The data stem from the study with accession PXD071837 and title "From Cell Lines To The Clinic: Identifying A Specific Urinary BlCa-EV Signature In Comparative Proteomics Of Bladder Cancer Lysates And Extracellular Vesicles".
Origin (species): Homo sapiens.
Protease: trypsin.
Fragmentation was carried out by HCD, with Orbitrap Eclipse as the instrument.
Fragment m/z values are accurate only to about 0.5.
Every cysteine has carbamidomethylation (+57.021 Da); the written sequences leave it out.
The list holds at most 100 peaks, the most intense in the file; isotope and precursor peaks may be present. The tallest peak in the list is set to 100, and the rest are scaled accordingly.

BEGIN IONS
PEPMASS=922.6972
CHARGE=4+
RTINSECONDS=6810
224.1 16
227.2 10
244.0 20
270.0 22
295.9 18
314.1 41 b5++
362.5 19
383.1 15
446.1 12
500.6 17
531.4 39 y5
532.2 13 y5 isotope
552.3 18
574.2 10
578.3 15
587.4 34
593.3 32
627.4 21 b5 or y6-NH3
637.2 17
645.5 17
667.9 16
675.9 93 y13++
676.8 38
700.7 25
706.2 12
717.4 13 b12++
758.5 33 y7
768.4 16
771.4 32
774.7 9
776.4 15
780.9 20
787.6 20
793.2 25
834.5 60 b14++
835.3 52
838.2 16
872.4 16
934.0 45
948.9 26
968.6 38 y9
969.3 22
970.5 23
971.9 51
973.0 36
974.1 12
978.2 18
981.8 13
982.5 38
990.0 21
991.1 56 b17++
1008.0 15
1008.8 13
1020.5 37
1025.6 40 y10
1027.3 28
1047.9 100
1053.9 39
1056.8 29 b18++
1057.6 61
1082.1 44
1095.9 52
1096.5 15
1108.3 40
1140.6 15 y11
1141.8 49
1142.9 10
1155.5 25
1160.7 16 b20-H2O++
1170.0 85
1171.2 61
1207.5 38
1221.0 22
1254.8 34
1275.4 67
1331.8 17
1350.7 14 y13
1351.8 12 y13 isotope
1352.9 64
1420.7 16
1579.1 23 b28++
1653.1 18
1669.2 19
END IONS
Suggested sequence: MTEQHFPHPIQSFSPESMPEPLN[+0.9840]GPINILGEGR (90%)
Modifications: deamidation on N23 | Elemental formula: C163H247N43O51S2 | Calculated mass: 3686.7498 Da | Precursor mass error: +2.7 ppm | Cleavages seen: 11 of 32 | Stretches of unproven order: M1-H5, F6-S12, F13-S14, P15-S17, P19-E20, P21-L22, P25-I26, N27-I28, L29-R33